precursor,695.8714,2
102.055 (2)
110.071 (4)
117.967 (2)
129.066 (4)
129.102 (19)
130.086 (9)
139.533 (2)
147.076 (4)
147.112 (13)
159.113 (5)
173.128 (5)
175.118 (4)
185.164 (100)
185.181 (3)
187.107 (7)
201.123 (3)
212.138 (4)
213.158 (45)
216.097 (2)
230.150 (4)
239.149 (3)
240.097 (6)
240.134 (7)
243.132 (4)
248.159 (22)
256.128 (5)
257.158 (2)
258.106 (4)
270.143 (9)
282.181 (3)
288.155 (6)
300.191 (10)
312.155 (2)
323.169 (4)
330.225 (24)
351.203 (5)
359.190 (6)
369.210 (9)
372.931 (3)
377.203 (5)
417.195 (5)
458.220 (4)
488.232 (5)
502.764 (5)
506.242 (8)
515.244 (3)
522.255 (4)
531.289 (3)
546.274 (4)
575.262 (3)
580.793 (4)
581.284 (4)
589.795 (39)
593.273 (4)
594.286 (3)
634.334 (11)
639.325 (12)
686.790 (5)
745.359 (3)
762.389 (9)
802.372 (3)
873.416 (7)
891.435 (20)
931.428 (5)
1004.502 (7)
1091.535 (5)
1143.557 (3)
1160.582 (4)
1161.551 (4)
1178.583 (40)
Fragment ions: no assignments
Suggested sequence: no peptide assigned
Precursor neutral mass: 1389.728 Da

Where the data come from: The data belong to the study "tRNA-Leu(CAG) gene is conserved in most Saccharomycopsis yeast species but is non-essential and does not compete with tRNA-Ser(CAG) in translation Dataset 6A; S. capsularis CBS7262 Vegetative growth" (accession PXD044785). Organism(s): Saccharomycopsis capsularis. Sample conditions: strain: CBS7262; material: cells; time: vegetative growth, 3 days; medium: YPD agar. Digestion of the proteins employed trypsin. Spectra from Q Exactive, fragmentation method HCD.